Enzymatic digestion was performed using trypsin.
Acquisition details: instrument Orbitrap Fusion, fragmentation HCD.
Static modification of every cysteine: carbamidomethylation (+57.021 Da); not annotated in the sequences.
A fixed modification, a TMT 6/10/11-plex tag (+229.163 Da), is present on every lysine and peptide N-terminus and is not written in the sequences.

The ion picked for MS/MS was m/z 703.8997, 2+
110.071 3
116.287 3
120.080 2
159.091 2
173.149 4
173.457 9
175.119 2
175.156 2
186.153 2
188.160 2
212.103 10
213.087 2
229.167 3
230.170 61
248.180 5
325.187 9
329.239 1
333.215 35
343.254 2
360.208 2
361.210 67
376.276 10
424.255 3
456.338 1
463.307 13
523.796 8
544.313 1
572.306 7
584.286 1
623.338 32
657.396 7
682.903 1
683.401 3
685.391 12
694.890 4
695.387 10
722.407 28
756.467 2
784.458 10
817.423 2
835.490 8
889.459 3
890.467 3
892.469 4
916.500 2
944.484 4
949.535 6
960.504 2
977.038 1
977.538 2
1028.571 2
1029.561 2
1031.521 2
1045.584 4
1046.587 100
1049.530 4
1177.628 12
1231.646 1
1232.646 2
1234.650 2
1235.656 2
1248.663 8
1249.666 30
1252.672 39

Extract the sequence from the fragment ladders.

With m/z 703.8997 and charge 2+, the precursor has a neutral mass of 1405.785 Da.

y ions, from the C-terminus, starting at water plus a proton (19.018):
y1 376.276: +357.258 = K(+229.16)
y2 463.307: +87.031 = S
y3 623.338: +160.031 = C(+57.02)
y4 722.407: +99.069 = V
y5 835.490: +113.083 = L/I
y6 949.535: +114.045 = N
y7 1046.587: +97.052 = P
Gap between the last y ion and the whole peptide (MH+): 360.21 = M with the terminal +229.16

b fragments, read from the N-terminus, starting with one proton (1.007):
b1 361.210: +360.203 = M with the terminal +229.16
b3 572.306: +211.096 = a gap, perhaps N + P
b4 685.391: +113.085 = L/I
b5 784.458: +99.067 = V
b6 944.484: +160.026 = C(+57.02)
b7 1031.521: +87.037 = S
From the final b ion to the full peptide (MH+, water subtracted): 357.26 = K(+229.16)

Answer: the peptide is MPNIVCSK, with calculated mass 1405.783 Da. Note that the steps do not separate L from I.

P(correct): 99%
Matched peaks:
* 1046.587 = y7
* 361.210 = b1
* 230.170 = cleaved tag
* 333.215 = a1
* 623.338 = y3
* 722.407 = y4
* 463.307 = y2
* 685.391 = b4
* 376.276 = y1
* 695.387 = parent-17^2+
* 212.103 = internal PN
* 784.458 = b5
* 325.187 = internal PNI
* 523.796 = y7^2+
* 835.490 = y5
* 657.396 = a4
* 572.306 = b3
* 949.535 = y6
* 694.890 = parent-18^2+
* 944.484 = b6
* 424.255 = internal PNIV
* 1029.561 = y7-17
* 1028.571 = y7-18
* 916.500 = a6
* 1031.521 = b7
* 756.467 = a5
* 544.313 = a3
* 584.286 = internal PNIVC